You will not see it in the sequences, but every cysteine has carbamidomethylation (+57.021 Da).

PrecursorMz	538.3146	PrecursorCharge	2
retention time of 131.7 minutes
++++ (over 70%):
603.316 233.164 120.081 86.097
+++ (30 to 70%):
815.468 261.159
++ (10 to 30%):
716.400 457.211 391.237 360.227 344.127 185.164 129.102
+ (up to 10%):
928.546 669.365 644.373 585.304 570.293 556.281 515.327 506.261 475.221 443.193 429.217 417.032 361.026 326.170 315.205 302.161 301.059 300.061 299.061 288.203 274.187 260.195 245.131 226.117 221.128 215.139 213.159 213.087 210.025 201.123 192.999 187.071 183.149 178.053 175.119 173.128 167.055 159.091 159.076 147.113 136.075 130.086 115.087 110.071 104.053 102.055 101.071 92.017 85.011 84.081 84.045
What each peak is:
| m/z | ion |
|---|---|
| 84.081 | immonium K-NH3 |
| 86.097 | immonium L/I |
| 104.053 | immonium M |
| 120.081 | immonium F |
| 129.102 | y1-H2O |
| 130.086 | y1-NH3 |
| 147.113 | y1 |
| 185.164 | LV-CO internal |
| 213.087 | PD internal |
| 213.159 | LV internal |
| 233.164 | a2 |
| 245.131 | ML internal |
| 260.195 | y2 |
| 261.159 | b2 |
| 302.161 | y5++ |
| 326.170 | IPD internal |
| 344.127 | PDM internal |
| 360.227 | b3 |
| 391.237 | y3 |
| 457.211 | IPDM internal |
| 506.261 | y4 |
| 585.304 | y5-H2O |
| 603.316 | y5 |
| 716.400 | y6 |
| 815.468 | y7 |
| 928.546 | y8 |
Peptide: FLVIPDMLK
Match confidence: secure, 99%
Alternative assignments: none in contention
Chemical formula: C52H86N10O12S
Theoretical neutral mass: 1074.6147 Da
Share of listed intensity explained: 82%
Observed mass: 1074.615 Da

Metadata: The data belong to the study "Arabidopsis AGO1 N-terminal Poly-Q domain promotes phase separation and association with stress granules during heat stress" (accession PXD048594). The specimen is from Arabidopsis thaliana. The sample: material: seedlings, GFP immunoprecipitate. Protein digestion was performed with trypsin. Recorded on Q Exactive Plus.